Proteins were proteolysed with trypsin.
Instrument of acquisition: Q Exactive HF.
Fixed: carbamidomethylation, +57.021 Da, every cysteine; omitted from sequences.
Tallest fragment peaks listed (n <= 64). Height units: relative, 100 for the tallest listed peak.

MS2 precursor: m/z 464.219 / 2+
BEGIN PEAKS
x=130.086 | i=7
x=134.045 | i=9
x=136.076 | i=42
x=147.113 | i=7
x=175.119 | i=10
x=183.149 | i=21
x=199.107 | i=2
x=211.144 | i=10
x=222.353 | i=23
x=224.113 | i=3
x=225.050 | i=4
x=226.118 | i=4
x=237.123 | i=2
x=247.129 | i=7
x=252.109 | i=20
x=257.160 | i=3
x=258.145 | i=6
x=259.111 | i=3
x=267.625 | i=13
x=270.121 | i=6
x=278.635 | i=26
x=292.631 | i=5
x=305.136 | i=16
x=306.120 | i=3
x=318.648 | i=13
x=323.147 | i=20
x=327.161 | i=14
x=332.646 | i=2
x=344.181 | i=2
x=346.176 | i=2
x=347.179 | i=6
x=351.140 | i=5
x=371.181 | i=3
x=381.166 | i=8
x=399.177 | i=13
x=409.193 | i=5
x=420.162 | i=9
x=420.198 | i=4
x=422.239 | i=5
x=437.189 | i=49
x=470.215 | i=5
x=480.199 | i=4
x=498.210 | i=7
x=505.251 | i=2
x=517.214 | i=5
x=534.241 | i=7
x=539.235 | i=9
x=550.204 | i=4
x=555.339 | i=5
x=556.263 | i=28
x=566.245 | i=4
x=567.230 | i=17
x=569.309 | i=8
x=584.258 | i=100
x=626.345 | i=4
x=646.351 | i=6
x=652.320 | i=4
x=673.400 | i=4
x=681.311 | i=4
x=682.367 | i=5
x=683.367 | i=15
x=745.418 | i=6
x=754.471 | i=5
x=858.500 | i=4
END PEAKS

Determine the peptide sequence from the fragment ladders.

Since the precursor at m/z 464.219 has charge 2+, its neutral mass is 926.423 Da.

y ladder as read from the C-terminus, with water plus a proton (19.018) as the base:
y1 134.045: +115.027 = D
y2 247.129: +113.084 = L/I
y3 344.181: +97.052 = P
MH+ minus the last y ion: 583.25 = a gap (residues unknown)

b ladder as read from the N-terminus, with a proton (1.007) as the base:
b ion 323.147: +322.140 = a gap (residues unknown)
b ion 437.189: +114.042 = N
b ion 584.258: +147.069 = F
b ion 681.311: +97.053 = P
Subtract the last b ion from the whole peptide (MH+, less water): 228.11 = a gap consistent with D + L/I, or E + V, or M + P

Combined: [gap 322.140]NFPLD. These steps give only the mass of each gap. Read L as L or I.

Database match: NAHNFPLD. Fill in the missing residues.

322.140 = NAH (calculated 322.139)
Whole peptide: calculated 926.425 Da, measured 926.423.

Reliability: 98%
Annotated peaks: y1 = 134.045, y2 = 247.129, b5(2+) = 292.631, b3-H2O = 305.136, b3-NH3 = 306.120, b3 = 323.147, b6-NH3(2+) = 332.646, y3 = 344.181, internal HNF = 399.177, a4 = 409.193, b4-NH3 = 420.162, b4 = 437.189, internal AHNF = 470.215, a5 = 556.263, b5-H2O = 566.245, b5-NH3 = 567.230, b5 = 584.258, b6 = 681.311